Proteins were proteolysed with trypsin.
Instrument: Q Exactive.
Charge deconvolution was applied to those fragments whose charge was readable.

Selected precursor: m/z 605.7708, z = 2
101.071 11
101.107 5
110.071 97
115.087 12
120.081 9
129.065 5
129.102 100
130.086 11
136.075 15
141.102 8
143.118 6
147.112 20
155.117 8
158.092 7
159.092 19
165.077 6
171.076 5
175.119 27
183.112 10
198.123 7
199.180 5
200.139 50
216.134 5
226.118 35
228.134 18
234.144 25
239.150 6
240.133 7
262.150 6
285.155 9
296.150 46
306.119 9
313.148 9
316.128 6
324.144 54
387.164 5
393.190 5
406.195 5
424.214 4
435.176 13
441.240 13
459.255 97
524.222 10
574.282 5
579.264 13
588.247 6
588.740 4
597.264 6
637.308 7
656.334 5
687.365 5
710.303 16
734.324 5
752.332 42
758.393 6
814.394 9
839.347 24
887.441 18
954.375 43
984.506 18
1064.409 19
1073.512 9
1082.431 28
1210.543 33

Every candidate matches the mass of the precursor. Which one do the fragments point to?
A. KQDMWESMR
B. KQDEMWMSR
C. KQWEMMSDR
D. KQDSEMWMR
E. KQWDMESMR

(B)
Matches among the b and y ions: 5 for A, 8 for B, 3 for C, 5 for D and 4 for E.

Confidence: confident, 99%
Assignments: y1 = 175.119, y2 = 262.150, y3 = 393.190, y4 = 579.264, y5 = 710.303, y6 = 839.347, y7 = 954.375, y8 = 1082.431, y1-NH3 = 158.092, y8-H2O = 1064.409, b2-H2O = 239.150, b2-NH3 = 240.133, a1 = 101.107, precursor-NH3²⁺ = 597.264, imm(Q) = 101.071, imm(W) = 159.092